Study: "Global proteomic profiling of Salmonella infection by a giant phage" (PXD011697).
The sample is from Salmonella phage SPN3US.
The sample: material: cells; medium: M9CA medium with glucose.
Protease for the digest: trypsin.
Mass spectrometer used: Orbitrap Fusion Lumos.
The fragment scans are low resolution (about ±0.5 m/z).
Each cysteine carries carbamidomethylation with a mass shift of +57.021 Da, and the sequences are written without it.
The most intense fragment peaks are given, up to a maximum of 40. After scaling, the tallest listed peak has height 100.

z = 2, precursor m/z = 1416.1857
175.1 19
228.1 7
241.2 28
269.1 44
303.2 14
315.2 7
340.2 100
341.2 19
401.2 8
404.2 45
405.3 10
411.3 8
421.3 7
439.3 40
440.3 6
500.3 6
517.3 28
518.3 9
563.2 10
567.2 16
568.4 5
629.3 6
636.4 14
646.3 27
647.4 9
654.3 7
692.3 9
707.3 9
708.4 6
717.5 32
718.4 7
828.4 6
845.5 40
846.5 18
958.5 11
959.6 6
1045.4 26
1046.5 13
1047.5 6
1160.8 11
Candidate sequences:
1. [Delta:H(2)C(2)]-ELAVQSANSTNSQSDLDSIQAEITQR | 0.90
PTMs: an acetaldehyde adduct on the N-terminus; Theoretical neutral mass: 2830.3581 Da; Error: -0.4 ppm; Explained intensity: 84%; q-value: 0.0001
Annotation: 340.2 b3 | 404.2 y3 | 269.1 b2 | 845.5 y7 | 439.3 b4 | 717.5 y6 | 241.2 a2 | 517.3 y4 | 646.3 y5 | 175.1 y1 | 846.5 y7 isotope | 567.2 b5 | 636.4 b6-H2O | 303.2 y2 | 1160.8 y10 | 958.5 y8 | 405.3 y3 isotope | 647.4 y5 isotope | 518.3 y4 isotope | 707.3 b7-H2O | 411.3 a4 | 718.4 y6 isotope | 421.3 b4-H2O | 654.3 b6 | 500.3 y4-NH3 | 959.6 y8 isotope | 629.3 y5-NH3 | 828.4 y7-NH3 | 440.3 b4 isotope | 568.4 b5 isotope